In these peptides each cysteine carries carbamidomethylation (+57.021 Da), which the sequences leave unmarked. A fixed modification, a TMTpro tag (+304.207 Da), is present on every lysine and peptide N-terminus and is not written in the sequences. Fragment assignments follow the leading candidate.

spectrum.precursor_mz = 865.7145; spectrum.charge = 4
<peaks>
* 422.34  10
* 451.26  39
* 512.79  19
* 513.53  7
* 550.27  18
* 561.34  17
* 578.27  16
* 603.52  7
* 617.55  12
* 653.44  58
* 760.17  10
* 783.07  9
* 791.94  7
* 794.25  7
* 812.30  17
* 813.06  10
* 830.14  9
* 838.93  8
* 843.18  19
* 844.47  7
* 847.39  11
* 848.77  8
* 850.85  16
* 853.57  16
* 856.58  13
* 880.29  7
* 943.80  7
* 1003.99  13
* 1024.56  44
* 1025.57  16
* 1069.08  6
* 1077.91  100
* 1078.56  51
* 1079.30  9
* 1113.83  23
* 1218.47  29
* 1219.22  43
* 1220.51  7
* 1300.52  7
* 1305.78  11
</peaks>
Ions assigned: 451.26 (y1+ +K); 880.29 (y5+); 1077.91 (y18++); 1113.83 (y19++ +A); 1218.47 (y21++ +PL); 1300.52 (y22++ +Y); 578.27 (b3+ +TTA); 1024.56 (b7+); 512.79 (b7++); 1305.78 (b10+ +PLA); 653.44 (b10++); 1069.08 (y18-H2O++); 844.47 (b6-NH3+); 850.85 (b14-H2O++); 550.27 (y2+ or a3+); 561.34 (b8++ or b3-NH3+); 1025.57 (b7+ 13C)
Candidates, best first:
- TTAPSVYPLAPVCGDTTGSSVTLGCLVK, probable
PTMs: only the fixed ones | Molecular formula: C139[13C]14H253N33[15N]4O48S2 | Precursor error: +0.1 ppm | Intensity explained: 58% | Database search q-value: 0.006 | Precursor neutral mass: 3458.829 Da

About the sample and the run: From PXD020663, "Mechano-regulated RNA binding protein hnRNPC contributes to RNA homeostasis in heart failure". Biological source: Homo sapiens. Protease used: trypsin. These are CID spectra acquired on Orbitrap Fusion Lumos. Fragment masses are of low resolution, good to about 0.5 m/z.